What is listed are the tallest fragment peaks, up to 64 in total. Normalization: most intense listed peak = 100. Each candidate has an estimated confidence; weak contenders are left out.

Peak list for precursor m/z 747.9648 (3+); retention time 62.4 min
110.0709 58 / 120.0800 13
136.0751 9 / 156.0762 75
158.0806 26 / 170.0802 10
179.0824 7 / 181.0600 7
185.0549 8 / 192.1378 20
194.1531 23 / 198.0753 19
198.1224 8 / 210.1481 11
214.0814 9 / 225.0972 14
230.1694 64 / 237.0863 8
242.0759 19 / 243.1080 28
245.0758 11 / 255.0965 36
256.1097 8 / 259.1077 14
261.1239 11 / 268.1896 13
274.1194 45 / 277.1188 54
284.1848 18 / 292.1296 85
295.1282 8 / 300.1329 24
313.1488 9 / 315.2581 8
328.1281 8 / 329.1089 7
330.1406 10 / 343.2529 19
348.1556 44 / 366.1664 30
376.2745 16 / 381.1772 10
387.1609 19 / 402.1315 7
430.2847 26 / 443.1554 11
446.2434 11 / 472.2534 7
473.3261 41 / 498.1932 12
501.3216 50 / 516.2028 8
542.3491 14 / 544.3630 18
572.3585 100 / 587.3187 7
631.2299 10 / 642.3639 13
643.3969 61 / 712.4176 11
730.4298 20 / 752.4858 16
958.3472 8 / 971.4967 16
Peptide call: (+229.16)-ISAAASDS(+79.97)GVES(+79.97)FDEGSSH
Match confidence: fairly high
Elemental formula: C83[13C]4H135N22[15N]O42P2; Monoisotopic mass: 2240.8715 Da; Matched intensity: 49%; Protein: Epidermal growth factor receptor kinase substrate 8 (EPS8, Q12929); Organism: Homo sapiens; Residues the ladder does not order: D7-F13
Peak assignments:
110.0709 immonium H
120.0800 immonium F
156.0762 y_1+
225.0972 y_2-H2O+
230.1694 tag ion
243.1080 y_2+
245.0758 internal DE
315.2581 a_1+
330.1406 y_3+
343.2529 b_1+
387.1609 y_4+
430.2847 b_2+
473.3261 a_3+
498.1932 y_5-H2O+
501.3216 b_3+
516.2028 y_5+
544.3630 a_4+
572.3585 b_4+
631.2299 y_6+
643.3969 b_5+
712.4176 b_6-H2O+
730.4298 b_6+
971.4967 b_9-H3PO4+

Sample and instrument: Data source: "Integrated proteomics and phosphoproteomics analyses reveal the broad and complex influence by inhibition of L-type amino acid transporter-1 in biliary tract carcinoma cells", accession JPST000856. Biological source: Homo sapiens. The sample: strain: KKU-100; material: biliary tract cancer cells; extract: IMAC phosphopeptide enrichment. For digestion, trypsin was used. Spectrometer: Q Exactive.